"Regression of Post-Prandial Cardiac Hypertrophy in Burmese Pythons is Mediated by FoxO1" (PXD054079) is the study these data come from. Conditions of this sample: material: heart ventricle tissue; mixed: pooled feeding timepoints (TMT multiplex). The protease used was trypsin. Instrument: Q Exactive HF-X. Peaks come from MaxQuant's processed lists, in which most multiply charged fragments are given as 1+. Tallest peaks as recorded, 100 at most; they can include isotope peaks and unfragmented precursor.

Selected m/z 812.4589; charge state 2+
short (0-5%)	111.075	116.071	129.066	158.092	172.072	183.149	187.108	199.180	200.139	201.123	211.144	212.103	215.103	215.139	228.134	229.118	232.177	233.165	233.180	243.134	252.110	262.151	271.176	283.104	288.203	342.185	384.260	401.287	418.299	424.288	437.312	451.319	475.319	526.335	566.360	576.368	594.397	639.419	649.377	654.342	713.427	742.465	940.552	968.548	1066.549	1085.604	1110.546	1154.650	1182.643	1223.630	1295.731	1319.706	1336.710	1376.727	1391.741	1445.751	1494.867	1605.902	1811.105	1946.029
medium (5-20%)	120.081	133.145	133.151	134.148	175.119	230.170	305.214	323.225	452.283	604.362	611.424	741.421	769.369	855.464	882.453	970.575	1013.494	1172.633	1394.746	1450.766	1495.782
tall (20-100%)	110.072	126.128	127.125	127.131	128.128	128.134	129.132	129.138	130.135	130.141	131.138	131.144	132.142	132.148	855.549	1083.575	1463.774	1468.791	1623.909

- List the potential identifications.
  [TMTpro]-FSDDIMPLLLR (almost certain)

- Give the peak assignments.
  175.119,y1
288.203,y2
401.287,y3
611.424,y5
742.465,y6
855.549,y7
970.575,y8
1085.604,y9
1172.633,y10
452.283,b1
654.342,b3
769.369,b4
882.453,b5
1013.494,b6
1110.546,b7
1223.630,b8
1336.710,b9
158.092,y1-NH3
271.176,y2-NH3
384.260,y3-NH3
594.397,y5-NH3
424.288,a1
1623.909,precursor
342.185,internal-IMP
437.312,internal-PLLL
120.081,imm(F)
305.214,whole tag
126.128,tag reporter
127.125,tag reporter
127.131,tag reporter
128.128,tag reporter
128.134,tag reporter
129.132,tag reporter
129.138,tag reporter
130.135,tag reporter
130.141,tag reporter
131.138,tag reporter
131.144,tag reporter
132.142,tag reporter
132.148,tag reporter
133.145,tag reporter
133.151,tag reporter
134.148,tag reporter

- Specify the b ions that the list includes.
  b1, b3, b4, b5, b6, b7, b8 and b9.

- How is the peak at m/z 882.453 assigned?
  m/z 882.453 = b5; the first 5 residues (FSDDI), charge 1+.

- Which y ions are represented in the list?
  y1, y2, y3, y5, y6, y7, y8, y9 and y10.

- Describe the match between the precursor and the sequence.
  The theoretical value, m/z 812.4586, yields a relative error of +0.4 ppm.